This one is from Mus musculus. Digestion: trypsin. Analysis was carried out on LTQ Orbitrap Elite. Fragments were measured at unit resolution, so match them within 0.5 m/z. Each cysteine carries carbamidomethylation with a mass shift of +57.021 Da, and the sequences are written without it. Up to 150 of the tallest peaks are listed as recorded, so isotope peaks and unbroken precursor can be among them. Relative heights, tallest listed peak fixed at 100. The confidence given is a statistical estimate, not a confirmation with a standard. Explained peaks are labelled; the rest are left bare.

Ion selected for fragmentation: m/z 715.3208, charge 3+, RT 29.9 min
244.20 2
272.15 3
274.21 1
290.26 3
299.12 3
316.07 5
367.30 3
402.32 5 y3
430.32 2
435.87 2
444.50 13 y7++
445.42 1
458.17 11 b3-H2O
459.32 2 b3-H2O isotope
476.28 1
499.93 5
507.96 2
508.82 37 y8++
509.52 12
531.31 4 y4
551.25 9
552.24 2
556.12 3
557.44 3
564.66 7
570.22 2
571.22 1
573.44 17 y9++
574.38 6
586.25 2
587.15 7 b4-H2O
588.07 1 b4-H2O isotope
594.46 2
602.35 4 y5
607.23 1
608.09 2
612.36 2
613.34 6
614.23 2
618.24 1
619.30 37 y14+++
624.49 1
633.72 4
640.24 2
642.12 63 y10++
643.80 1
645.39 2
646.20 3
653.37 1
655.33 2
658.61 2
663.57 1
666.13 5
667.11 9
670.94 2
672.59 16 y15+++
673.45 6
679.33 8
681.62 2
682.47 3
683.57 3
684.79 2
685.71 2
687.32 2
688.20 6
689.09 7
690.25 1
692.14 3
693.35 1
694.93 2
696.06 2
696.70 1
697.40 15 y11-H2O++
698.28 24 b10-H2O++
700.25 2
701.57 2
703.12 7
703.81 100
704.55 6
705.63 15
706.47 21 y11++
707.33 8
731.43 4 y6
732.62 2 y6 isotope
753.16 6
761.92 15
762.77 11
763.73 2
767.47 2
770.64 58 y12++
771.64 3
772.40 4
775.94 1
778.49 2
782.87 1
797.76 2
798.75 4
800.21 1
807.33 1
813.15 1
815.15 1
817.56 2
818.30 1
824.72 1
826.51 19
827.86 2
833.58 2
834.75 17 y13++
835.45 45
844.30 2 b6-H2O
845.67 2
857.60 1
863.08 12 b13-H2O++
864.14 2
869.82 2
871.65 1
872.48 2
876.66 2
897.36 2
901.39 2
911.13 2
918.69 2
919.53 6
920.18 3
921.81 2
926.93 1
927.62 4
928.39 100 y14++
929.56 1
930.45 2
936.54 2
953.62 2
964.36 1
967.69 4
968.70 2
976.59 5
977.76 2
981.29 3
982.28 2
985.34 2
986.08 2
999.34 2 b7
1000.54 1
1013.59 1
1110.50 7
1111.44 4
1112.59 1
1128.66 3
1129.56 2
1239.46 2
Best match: ECWEQEHEEREAEKVR
Reliability: 0.99
Lower-ranked matches: none in contention
PTMs: only the fixed ones
Bonds covered: 13 of 15
Taxon: Mus musculus
Stretches of unproven order: K14-R16